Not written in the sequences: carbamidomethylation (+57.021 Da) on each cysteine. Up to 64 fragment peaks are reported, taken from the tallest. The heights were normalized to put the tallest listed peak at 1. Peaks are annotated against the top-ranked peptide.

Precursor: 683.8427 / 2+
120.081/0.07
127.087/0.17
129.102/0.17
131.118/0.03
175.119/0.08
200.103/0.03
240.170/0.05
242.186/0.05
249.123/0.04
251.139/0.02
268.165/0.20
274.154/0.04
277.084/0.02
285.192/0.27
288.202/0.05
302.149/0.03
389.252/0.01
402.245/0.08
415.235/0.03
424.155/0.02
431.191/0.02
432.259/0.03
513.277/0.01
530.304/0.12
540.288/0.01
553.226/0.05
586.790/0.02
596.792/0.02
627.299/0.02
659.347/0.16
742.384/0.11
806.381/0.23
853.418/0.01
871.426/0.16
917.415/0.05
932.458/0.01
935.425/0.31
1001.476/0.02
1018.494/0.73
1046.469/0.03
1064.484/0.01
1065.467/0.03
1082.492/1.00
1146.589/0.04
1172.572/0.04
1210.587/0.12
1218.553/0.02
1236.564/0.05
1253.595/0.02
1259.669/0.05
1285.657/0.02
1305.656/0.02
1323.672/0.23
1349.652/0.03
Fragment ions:
ion	m/z
y8	1082.492
y8-CH4SO	1018.494
y7	935.425
b2	285.192
y6	806.381
b2-NH3	268.165
y7-CH4SO	871.426
y5	659.347
y4	530.304
y6-CH4SO	742.384
y1	175.119
y3	402.245
imm. F	120.081
y9-NH3	1236.564
y7-H2O	917.415
y2	288.202
b3-NH3	415.235
y8-NH3	1065.467
b3	432.259
y9 2+	627.299
int FEM[Oxidation]	424.155
int EM[Oxidation]	277.084
y9	1253.595
b9 2+	596.792
y8-H2O	1064.484
y4-NH3	513.277
First choice: IK[Carbamyl]FEM[Oxidation]EQNLR [90%]
Calculated monoisotopic mass: 1365.6711 Da
Backbone bonds with an ion: 9 of 9
Protein: Keratin, type I cytoskeletal 9 (KRT9, P35527)
Residues: 241-250
Species: Homo sapiens
Measured neutral mass: 1365.671 Da
Residues the ladder does not order: none

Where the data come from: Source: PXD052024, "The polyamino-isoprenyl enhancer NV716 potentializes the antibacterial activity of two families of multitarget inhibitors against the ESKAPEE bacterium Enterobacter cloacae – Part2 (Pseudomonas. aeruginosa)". This one is from Pseudomonas aeruginosa BWHPSA046. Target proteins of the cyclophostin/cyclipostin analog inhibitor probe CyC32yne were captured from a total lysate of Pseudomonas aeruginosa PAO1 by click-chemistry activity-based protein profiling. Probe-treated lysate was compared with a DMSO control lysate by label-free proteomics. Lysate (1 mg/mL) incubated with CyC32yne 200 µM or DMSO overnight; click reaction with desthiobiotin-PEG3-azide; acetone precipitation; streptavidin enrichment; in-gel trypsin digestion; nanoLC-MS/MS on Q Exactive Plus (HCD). The sample: strain: PAO1; material: total cell lysate; extract: streptavidin enrichment of desthiobiotin-clicked proteins. Digestion enzyme: trypsin. Which instrument? Q Exactive Plus. Where isotope peaks gave a fragment's charge, it was converted to its singly charged m/z.